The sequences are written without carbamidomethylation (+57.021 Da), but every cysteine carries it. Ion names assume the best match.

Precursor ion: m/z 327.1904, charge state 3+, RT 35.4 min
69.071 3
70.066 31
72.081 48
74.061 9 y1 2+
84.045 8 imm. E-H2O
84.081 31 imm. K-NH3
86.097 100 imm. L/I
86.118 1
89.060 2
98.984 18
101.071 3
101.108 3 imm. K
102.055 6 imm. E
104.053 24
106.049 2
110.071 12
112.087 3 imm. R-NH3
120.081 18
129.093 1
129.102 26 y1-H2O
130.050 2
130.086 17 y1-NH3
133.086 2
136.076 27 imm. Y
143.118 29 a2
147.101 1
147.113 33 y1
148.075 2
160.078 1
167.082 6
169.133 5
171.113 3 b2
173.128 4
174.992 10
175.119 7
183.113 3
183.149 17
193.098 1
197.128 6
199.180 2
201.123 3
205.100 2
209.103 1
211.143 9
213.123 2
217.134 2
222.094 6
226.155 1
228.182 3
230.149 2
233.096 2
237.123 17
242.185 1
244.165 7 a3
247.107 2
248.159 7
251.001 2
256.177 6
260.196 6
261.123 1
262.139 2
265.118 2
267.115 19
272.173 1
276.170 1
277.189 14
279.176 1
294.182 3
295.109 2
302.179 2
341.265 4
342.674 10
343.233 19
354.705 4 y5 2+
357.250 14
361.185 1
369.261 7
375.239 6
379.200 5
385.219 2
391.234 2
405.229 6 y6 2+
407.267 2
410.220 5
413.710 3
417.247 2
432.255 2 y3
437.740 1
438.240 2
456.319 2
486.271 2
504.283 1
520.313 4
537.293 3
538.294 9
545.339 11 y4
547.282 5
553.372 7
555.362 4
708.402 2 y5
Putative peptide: GLTYLREK (0.95)
Modifications: none | Elemental formula: C44H74N12O13 | Matched intensity: 41% | Bond coverage: 5 of 7 | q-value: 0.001 | Protein match: Dual specificity mitogen-activated protein kinase kinase 1 (Map2k1, P31938) | Protein positions: 176-183 | Stretches of unproven order: G1-L2, R6-E7

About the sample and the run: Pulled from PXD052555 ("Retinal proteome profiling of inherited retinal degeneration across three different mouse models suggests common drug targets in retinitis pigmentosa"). The analysed material came from Mus musculus. The sample was digested using trypsin. Spectra were recorded on Q Exactive using HCD fragmentation.